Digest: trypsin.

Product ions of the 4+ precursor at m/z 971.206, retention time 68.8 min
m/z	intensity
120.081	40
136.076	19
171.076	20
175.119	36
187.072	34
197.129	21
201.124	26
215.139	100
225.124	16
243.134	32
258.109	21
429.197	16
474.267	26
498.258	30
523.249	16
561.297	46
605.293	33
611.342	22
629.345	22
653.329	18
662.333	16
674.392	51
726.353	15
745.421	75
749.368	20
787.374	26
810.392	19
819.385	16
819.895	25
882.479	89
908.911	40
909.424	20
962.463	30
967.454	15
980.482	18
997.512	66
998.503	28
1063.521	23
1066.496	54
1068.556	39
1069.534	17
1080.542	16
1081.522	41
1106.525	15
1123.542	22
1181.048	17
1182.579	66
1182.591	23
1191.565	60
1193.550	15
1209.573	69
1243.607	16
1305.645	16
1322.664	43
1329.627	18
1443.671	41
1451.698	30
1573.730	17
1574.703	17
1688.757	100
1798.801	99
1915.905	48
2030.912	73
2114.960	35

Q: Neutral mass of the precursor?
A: Multiplying (m/z − 1.00728) by 4 gives a neutral mass of 3880.795 Da.

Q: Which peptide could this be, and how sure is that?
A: EIGEATEHLTQLEADLTDVQDEN(deam)FNAN(deam)HALSGLER
Certainty: good, 90%

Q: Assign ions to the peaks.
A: 120.081 [imm(F)]; 175.119 [y(1)]; 187.072 [int GE]; 201.124 [int LS]; 215.139 [a(2)]; 225.124 [b(2)-H2O]; 243.134 [b(2)]; 258.109 [int GEA]; 429.197 [b(4)]; 474.267 [y(4)]; 561.297 [y(5)]; 605.293 [b(11)++]; 653.329 [b(12)-NH3++]; 674.392 [y(6)]; 726.353 [b(13)++]; 745.421 [y(7)]; 787.374 [y(14)++]; 810.392 [b(15)-H2O++]; 819.385 [b(15)++]; 882.479 [y(8)]; 908.911 [y(16)++]; 962.463 [b(9)-H2O]; 980.482 [b(9)]; 997.512 [y(9)]; 1063.521 [b(10)-H2O]; 1066.496 [y(19)++]; 1068.556 [y(10)]; 1081.522 [b(10)]; 1182.591 [y(11)]; 1191.565 [b(11)-H2O]; 1193.550 [b(33)+++]; 1209.573 [b(11)]; 1305.645 [b(12)-NH3]; 1322.664 [b(12)]; 1451.698 [b(13)]; 1573.730 [y(14)]; 1688.757 [y(15)]; 1798.801 [y(16)-H2O]; 1915.905 [y(17)]; 2030.912 [y(18)]; 2114.960 [y(19)-NH3]